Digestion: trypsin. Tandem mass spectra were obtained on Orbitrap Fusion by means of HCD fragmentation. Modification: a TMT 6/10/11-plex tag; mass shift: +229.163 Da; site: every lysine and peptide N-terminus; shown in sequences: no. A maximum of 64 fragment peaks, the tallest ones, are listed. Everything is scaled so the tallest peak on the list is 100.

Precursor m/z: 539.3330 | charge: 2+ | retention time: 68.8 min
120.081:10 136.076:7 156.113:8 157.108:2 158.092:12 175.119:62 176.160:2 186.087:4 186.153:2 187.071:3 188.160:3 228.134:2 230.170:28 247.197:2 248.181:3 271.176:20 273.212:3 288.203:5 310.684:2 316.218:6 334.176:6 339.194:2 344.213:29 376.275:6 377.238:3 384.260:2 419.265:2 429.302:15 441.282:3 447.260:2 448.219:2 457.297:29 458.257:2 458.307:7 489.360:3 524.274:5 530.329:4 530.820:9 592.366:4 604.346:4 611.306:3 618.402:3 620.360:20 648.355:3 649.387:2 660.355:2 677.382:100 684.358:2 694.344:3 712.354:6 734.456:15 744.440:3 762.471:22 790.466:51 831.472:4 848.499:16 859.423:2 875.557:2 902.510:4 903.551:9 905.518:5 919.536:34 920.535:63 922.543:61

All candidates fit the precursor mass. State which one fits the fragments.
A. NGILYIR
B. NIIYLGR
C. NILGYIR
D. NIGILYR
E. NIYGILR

E, namely NIYGILR. Match counts for b and y ions: 6 for A, 5 for B, 7 for C, 5 for D and 10 for E.

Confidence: high
Assignments:
  136.076 imm Y
  157.108 y1-H2O
  158.092 y1-NH3
  175.119 y1
  230.170 intact tag
  271.176 y2-NH3
  288.203 y2
  316.218 a1
  334.176 int IYG
  344.213 b1
  384.260 y3-NH3
  429.302 a2
  441.282 y4-NH3
  447.260 int IYGI
  457.297 b2
  458.307 y4
  530.329 parent-H2O++
  530.820 parent-NH3++
  592.366 a3
  604.346 y5-NH3
  620.360 b3
  649.387 a4
  660.355 b4-NH3
  677.382 b4
  734.456 y6
  762.471 a5
  790.466 b5
  875.557 a6
  903.551 b6